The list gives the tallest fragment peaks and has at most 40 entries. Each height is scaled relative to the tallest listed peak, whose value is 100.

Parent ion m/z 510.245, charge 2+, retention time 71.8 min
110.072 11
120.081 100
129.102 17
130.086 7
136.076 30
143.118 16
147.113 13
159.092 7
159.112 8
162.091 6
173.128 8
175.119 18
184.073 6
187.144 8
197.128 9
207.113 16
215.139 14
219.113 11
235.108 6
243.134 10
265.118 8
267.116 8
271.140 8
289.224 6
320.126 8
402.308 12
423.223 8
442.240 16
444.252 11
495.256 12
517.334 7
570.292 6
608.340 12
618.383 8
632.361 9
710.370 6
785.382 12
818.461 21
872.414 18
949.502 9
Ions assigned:
y1+: 147.113
y3+: 423.223
y4+: 570.292
y6+: 785.382
y7+: 872.414
b2+: 235.108
y1-H2O+: 129.102
y1-NH3+: 130.086
a2+: 207.113
immonium F: 120.081
Potential peptides:
* FSTNFFEK (0.99)
Theoretical neutral mass: 1018.4760 Da; Bonds covered: 5 of 7; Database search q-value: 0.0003; Organism: Phaffia rhodozyma; Observed mass: 1018.475 Da; Order taken from the database: T3-N4, F6-E7

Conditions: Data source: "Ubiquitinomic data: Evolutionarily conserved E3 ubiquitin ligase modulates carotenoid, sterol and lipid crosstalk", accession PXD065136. Source species: Phaffia rhodozyma. Conditions of this sample: strain: CBS 6938; material: cells; time: 12 h culture; extract: K-ε-GG ubiquitin remnant peptide enrichment. The proteins had been digested by trypsin. Spectra were recorded on Q Exactive HF-X using HCD fragmentation.